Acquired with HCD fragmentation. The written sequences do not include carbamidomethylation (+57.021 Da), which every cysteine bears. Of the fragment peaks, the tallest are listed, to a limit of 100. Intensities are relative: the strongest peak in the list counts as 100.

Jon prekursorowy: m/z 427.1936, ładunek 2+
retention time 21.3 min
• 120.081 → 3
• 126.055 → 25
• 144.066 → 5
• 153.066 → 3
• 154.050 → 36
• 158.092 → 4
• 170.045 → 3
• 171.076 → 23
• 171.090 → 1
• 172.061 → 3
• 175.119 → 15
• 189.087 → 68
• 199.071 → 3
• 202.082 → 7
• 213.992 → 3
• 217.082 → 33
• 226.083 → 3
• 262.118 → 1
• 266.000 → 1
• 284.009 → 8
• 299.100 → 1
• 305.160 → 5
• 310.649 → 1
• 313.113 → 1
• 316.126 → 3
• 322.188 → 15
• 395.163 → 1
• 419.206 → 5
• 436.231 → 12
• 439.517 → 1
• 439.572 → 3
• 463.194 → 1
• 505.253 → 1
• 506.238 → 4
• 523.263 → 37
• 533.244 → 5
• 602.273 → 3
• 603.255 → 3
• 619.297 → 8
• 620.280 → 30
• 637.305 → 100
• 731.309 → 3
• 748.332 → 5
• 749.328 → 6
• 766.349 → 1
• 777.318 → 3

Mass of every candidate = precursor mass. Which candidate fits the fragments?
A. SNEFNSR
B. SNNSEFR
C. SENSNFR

SENSNFR, option C. b and y ions matched: 4 for A, 5 for B and 7 for C.

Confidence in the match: 0.99
Fragment ions: 175.119 (y(1) +R), 322.188 (y(2) +F), 436.231 (y(3) +N), 523.263 (y(4) +S), 637.305 (y(5) +N), 766.349 (y(6) +E), 217.082 (b(2) +SE), 158.092 (y(1)-NH3), 305.160 (y(2)-NH3), 419.206 (y(3)-NH3), 505.253 (y(4)-H2O), 506.238 (y(4)-NH3), 619.297 (y(5)-H2O), 620.280 (y(5)-NH3), 748.332 (y(6)-H2O), 749.328 (y(6)-NH3), 199.071 (b(2)-H2O), 313.113 (b(3)-H2O), 189.087 (a(2)), 202.082 (NS internal), 262.118 (NF internal), 316.126 (NSN internal), 463.194 (NSNF internal), 120.081 (immonium F)